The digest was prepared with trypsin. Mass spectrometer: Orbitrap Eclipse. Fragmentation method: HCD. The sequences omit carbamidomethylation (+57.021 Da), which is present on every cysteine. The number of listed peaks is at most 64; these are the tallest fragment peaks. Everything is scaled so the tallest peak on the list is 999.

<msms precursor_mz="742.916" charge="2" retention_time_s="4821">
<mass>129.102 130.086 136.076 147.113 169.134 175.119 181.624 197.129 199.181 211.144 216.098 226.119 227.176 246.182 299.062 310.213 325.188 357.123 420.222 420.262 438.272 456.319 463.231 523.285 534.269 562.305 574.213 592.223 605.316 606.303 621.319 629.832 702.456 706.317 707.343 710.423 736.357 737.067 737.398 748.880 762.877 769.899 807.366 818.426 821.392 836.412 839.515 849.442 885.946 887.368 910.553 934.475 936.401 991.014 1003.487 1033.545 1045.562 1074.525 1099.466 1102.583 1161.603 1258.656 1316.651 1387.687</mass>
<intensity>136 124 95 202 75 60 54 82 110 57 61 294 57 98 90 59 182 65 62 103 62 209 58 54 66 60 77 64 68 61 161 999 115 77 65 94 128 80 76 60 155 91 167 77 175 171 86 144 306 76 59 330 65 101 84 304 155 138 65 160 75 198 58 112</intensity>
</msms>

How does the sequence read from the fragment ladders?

Given a precursor m/z of 742.916 and a charge of 2+, the neutral mass equals 1483.817 Da.

y ladder, starting at 19.018 for water plus a proton, read from the C-terminus:
y1 175.119: +156.101 = R
y 420.222: +245.103 = possibly M + N (order not shown)
y 606.303: +186.081 = W
y 707.343: +101.040 = T
y 821.392: +114.049 = N
y 934.475: +113.083 = L/I
y 1033.545: +99.070 = V
y 1161.603: +128.058 = Q
y 1258.656: +97.053 = P
Interval from the last y ion to the full peptide (MH+): 226.17 = maybe L/I + L/I

These singly charged ions give only part of the sequence: {226.17}PQVLNTW{245.103}R. Any L could be I.

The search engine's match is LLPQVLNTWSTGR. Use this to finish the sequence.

LL weighs 226.168, for the gap of 226.17.
STG weighs 245.101, for the gap of 245.103.
Its calculated mass is 1483.815 Da, and the precursor gives 1483.817.

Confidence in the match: secure, 99%
Matched peaks: 175.119 y1; 199.181 a2; 227.176 b2; 325.188 int. PQV; 420.222 y4; 438.272 int. LPQV; 606.303 y5; 621.319 y11-NH3²⁺; 629.832 y11²⁺; 707.343 y6; 821.392 y7; 934.475 y8; 1033.545 y9; 1161.603 y10; 1258.656 y11
Another precursor seems to contribute: QMNMSPPPGNAGPVIMSLEEK (3+, m/z 743.03): 147.113 y1; 592.223 b5; 605.316 y5; 736.357 y6; 849.442 y7; 1045.562 y9; 1102.583 y10